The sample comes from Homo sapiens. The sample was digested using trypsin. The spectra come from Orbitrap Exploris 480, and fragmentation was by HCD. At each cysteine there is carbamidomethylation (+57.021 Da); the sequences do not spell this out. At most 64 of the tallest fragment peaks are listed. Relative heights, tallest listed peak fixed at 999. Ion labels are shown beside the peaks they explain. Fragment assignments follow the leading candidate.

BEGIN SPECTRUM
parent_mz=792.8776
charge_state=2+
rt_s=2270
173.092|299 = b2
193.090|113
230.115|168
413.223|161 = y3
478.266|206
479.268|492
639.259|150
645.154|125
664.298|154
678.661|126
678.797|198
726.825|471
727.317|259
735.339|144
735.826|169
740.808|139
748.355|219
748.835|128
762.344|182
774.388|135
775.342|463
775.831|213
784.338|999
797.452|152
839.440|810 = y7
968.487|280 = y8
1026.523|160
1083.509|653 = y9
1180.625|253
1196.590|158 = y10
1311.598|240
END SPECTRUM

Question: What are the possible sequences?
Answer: TATDLDEPDTLHTR
Confidence: 99%

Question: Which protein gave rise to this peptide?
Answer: Desmocollin-1 (DSC1, Q08554), residues 265 to 278.